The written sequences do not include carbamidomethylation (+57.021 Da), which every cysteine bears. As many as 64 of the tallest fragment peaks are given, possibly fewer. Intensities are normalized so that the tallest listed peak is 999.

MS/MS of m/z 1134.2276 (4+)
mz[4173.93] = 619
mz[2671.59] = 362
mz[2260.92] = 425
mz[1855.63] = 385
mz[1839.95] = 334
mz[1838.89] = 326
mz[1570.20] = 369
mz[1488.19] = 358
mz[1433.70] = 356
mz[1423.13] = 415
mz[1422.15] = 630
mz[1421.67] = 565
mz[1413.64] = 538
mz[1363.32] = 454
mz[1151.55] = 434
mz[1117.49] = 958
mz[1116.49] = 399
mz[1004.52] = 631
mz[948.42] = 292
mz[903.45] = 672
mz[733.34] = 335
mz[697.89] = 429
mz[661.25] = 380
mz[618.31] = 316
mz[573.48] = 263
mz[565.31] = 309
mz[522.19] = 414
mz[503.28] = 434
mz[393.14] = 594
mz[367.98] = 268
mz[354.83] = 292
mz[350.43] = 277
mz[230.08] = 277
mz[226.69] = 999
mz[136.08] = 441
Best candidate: NDYEMTFNNETSVM[Oxidation]PCEDDHHLPTVQFDFTGIDDLENK (0.65) or NDYEM[Oxidation]TFNNETSVMPCEDDHHLPTVQFDFTGIDDLENK (0.25)
Positional isomers that this scan does not fully resolve.
Neutral mass: 4532.881 Da
Ions assigned, taking the likeliest candidate: y8 903.45, b3 393.14, y12 1413.64, Y immonium 136.08, y10 1151.55, y4 503.28, b4 522.19, y6 733.34, y16 1838.89, y5 618.31, b2 230.08

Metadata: This sample is of Homo sapiens origin. The protein sample was treated with trypsin for digestion. Instrument: Orbitrap Exploris 480, HCD.